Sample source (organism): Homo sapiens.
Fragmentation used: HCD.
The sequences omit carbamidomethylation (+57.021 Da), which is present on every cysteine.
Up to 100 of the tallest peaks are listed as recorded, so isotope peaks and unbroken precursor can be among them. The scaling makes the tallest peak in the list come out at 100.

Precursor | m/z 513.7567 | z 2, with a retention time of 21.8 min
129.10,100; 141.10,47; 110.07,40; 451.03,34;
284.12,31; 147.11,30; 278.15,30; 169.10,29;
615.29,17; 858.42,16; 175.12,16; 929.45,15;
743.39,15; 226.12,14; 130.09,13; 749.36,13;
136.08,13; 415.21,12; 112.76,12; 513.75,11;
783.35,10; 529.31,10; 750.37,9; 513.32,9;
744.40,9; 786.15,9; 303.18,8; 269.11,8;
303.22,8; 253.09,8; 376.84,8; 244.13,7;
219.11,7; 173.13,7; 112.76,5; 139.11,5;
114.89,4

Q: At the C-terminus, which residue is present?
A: That is lysine (K).

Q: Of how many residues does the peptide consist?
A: The peptide is 9 residues long.

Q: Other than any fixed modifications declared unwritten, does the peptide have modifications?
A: None.

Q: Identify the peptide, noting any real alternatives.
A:
  PADKAEHMK	very high

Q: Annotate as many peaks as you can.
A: 110.07 is H immonium, 129.10 is y1-18, 130.09 is y1-17, 141.10 is a2, 147.11 is y1, 169.10 is b2, 244.13 is int. DK, 269.11 is int. HM, 278.15 is y2, 284.12 is b3, 415.21 is y3, 513.75 is p(2+), 615.29 is y5, 743.39 is y6, 744.40 is y6 M+1, 749.36 is b7, 750.37 is b7 M+1, 858.42 is y7, 929.45 is y8

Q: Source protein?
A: Lipid droplet-regulating VLDL assembly factor AUP1 (AUP1, Q9Y679), residues 261 to 269.

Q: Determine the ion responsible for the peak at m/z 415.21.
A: At m/z 415.21 the ion is y3, which denotes the last 3 residues (HMK), charge 1+.

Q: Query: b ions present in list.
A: b2, b3 and b7.

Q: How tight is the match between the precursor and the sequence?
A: m/z (calc) = 513.7555; error = +2.4 ppm.